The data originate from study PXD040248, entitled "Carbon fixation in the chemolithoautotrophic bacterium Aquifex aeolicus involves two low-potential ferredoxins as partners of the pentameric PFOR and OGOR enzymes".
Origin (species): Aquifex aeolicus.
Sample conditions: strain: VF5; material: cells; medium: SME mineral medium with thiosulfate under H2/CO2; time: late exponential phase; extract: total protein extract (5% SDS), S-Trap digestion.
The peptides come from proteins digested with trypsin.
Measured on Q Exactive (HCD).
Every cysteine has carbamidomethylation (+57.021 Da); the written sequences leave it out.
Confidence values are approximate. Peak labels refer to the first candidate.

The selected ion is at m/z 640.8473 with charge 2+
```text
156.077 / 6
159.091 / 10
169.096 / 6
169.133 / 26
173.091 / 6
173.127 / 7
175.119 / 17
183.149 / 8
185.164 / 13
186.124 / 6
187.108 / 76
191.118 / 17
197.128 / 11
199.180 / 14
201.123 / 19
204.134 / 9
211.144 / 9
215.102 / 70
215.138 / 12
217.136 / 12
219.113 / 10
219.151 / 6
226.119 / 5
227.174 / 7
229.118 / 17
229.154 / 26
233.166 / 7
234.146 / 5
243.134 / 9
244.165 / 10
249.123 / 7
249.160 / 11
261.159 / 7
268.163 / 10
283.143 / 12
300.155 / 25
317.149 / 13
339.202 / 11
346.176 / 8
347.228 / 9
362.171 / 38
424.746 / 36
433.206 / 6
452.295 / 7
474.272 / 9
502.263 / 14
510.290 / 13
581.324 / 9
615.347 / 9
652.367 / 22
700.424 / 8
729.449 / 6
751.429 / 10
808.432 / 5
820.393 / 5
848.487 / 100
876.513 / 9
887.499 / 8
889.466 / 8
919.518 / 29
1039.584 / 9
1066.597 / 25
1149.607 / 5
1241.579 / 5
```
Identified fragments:
848.487 → y8+
187.108 → a2+
215.102 → b2+
362.171 → b3+
424.746 → y8++
919.518 → y9+
169.133 → internal-PV-CO
1066.597 → y10+
652.367 → y6+
201.123 → internal-LS
191.118 → internal-FA-CO
502.263 → internal-PVAAY
510.290 → y4+
197.128 → internal-PV
339.202 → internal-APVA
268.163 → internal-APV
751.429 → y7+
219.113 → internal-FA
347.228 → y3+
615.347 → internal-PVAAYL
581.324 → y5+
173.127 → internal-LS-CO
433.206 → b4+
169.096 → internal-AP
234.146 → y2+
Best hit: DVFAPVAAYLSK
Chance of being right: 0.99
PTMs: none
Precursor error: -0.9 ppm
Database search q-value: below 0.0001
Protein match: Uncharacterized protein (aq_2196, O67940)
Species: Aquifex aeolicus
Measured neutral mass: 1279.680 Da
Stretches of unproven order: D1-V2, S11-K12